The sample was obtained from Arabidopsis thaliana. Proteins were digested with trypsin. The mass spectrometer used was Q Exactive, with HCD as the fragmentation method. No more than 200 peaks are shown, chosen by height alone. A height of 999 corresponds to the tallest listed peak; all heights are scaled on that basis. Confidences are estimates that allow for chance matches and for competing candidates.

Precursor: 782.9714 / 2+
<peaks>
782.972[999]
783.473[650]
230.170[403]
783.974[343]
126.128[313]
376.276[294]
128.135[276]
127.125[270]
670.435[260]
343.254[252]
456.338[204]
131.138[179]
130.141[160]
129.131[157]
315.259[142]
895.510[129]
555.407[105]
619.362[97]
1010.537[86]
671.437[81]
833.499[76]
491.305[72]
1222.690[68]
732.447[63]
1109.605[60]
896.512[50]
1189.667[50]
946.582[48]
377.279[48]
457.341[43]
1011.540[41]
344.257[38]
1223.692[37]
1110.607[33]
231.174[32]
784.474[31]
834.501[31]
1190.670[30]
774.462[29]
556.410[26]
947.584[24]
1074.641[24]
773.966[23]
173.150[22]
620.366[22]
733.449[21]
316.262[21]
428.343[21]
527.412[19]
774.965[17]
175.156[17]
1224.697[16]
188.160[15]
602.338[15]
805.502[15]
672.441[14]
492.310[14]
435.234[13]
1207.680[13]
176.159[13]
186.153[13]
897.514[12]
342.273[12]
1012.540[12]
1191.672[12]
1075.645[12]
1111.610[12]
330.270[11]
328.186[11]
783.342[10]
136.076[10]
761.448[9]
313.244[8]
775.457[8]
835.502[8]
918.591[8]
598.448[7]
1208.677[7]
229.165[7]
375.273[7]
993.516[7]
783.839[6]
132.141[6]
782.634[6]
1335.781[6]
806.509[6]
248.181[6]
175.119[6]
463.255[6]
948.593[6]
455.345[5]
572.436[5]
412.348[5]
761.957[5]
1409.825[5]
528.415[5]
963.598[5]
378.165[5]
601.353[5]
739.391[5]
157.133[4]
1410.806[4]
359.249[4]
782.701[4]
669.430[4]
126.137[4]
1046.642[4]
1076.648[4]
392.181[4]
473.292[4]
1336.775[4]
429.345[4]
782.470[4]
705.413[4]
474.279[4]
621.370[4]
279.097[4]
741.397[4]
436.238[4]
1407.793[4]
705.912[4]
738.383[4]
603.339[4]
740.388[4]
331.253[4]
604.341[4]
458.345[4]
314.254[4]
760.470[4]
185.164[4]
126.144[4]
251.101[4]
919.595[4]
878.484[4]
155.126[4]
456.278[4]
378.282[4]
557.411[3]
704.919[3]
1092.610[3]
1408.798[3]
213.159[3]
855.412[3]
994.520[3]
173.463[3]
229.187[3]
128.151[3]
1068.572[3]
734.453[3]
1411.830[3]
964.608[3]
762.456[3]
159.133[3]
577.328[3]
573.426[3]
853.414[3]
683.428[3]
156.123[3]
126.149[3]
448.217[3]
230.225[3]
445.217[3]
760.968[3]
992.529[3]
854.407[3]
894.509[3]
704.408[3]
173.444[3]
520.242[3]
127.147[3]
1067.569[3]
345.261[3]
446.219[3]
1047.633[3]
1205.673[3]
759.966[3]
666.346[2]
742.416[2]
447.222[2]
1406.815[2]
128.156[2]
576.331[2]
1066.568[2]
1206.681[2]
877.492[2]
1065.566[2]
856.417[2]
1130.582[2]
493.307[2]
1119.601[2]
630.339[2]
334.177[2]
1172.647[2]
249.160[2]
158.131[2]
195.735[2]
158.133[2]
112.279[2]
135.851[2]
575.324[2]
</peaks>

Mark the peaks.
reporter (126.128); reporter (127.125); reporter (128.135); reporter (129.131); reporter (130.141); reporter (131.138); reporter iso1 (132.141); imm. Y (136.076); int LV-CO (185.164); int LV (213.159); intact tag (230.170); intact tag iso1 (231.174); int DY-CO (251.101); int DY (279.097); a1 (315.259); a1 iso1 (316.262); int LVD (328.186); b1 (343.254); b1 iso1 (344.257); b1 iso2 (345.261); y1-NH3 (359.249); y1 (376.276); y1 iso1 (377.279); int VDY (378.165); y1 iso2 (378.282); int DYL (392.181); a2 (428.343); a2 iso1 (429.345); b2 (456.338); b2 iso1 (457.341); b2 iso2 (458.345); y2-H2O (473.292); y2-NH3 (474.279); y2 (491.305); y2 iso1 (492.310); int DYLQ (520.242); a3 (527.412); a3 iso1 (528.415); b3 (555.407); b3 iso1 (556.410); b3 iso2 (557.411); y3-H2O (601.353); y3-NH3 (602.338); y3-NH3 iso1 (603.339); y3 (619.362); y3 iso1 (620.366); y3 iso2 (621.370); b4 (670.435); b4 iso1 (671.437); b4 iso2 (672.441); y4 (732.447); y4 iso1 (733.449); y4 iso2 (734.453); prec-H2O 2+ (773.966); prec-NH3 2+ (774.462); prec-NH3 2+ iso1 (774.965); prec 2+ (782.972); prec 2+ iso1 (783.473); prec 2+ iso2 (783.974); prec 2+ iso3 (784.474); a5 (805.502); a5 iso1 (806.509); b5 (833.499); b5 iso1 (834.501); b5 iso2 (835.502); y5-H2O (877.492); y5-NH3 (878.484); y5 (895.510); y5 iso1 (896.512); y5 iso2 (897.514); a6 (918.591); a6 iso1 (919.595); b6 (946.582); b6 iso1 (947.584); b6 iso2 (948.593); y6-H2O (992.529); y6-NH3 (993.516); y6-NH3 iso1 (994.520); y6 (1010.537); y6 iso1 (1011.540); y6 iso2 (1012.540); a7 (1046.642); b7 (1074.641); b7 iso1 (1075.645); b7 iso2 (1076.648); y7 (1109.605); y7 iso1 (1110.607); y7 iso2 (1111.610); b8-NH3 (1172.647); b8 (1189.667); b8 iso1 (1190.670); b8 iso2 (1191.672); y8-NH3 (1205.673); y8-NH3 iso1 (1206.681); y8 (1222.690); y8 iso1 (1223.692); y8 iso2 (1224.697)

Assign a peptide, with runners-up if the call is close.
#1 (tmt)-ILVDYLQDK(tmt) | secure

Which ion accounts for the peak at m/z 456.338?
The annotation at m/z 456.338 is b2, which stands for the first 2 residues (IL), charge 1+.